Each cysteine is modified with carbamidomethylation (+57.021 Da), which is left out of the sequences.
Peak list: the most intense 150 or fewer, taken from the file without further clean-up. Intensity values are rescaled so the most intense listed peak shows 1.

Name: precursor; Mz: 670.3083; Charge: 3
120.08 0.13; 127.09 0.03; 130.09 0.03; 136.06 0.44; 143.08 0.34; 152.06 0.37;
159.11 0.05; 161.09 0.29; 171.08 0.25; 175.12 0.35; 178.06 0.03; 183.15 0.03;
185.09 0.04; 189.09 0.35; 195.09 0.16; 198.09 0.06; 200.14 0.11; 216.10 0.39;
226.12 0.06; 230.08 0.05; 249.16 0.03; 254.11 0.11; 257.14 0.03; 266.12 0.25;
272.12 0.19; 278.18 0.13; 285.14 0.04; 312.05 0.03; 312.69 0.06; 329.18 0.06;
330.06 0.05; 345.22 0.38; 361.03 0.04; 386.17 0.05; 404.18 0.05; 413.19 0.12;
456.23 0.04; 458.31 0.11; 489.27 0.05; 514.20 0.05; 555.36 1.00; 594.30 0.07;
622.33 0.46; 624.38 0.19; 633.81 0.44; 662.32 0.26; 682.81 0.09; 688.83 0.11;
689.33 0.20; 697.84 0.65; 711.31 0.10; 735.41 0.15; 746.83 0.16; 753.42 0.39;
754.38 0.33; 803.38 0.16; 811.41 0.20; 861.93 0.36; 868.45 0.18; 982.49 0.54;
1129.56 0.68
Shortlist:
  STTNIAGHFNDES[Phospho]PLGLR (0.99)
Modified residues: phosphorylation on S13
Formula: C82H130N25O32P
Calculated monoisotopic mass: 2007.9051 Da
Mass error: -1.0 ppm
Intensity explained: 75%
Bonds covered: 9 of 17
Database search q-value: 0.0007
Source protein: Rho guanine nucleotide exchange factor 2 (ARHGEF2, Q92974)
Measured neutral mass: 2007.903 Da
Peptide ends: one end was not made by the enzyme
What each peak is:
- 555.36: y5
- 1129.56: y10-H3PO4
- 697.84: y13-H3PO4^2
- 982.49: y9-H3PO4
- 633.81: y11-H3PO4^2
- 216.10: internal-TN
- 753.42: y7-H3PO4
- 345.22: y3
- 861.93: y16-H3PO4^2
- 189.09: b2
- 175.12: y1
- 754.38: y14-H3PO4^2
- 161.09: a2
- 662.32: y12-H3PO4^2
- 171.08: b2-H2O
- 266.12: internal-AGH
- 811.41: y15-H3PO4^2
- 624.38: y6-H3PO4
- 272.12: b3-H2O
- 868.45: y8-H3PO4
- 195.09: internal-GH
- 803.38: y14^2
- 746.83: y13^2
- 278.18: y5^2
- 120.08: imm. F
- 458.31: y4
- 711.31: y12^2
- 682.81: y11^2
- 329.18: internal-TNI
- 198.09: internal-TN-H2O
- 312.69: y6-H3PO4^2
- 230.08: internal-ND
- 514.20: internal-HFND
- 386.17: b4-H2O
- 404.18: b4
- 285.14: internal-HF
- 257.14: internal-HF-CO

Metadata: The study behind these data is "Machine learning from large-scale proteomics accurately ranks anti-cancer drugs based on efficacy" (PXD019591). Sampled organism(s): Homo sapiens. Conditions of this sample: material: cancer cell line. Proteins were digested with trypsin. These spectra were measured on Q Exactive Plus.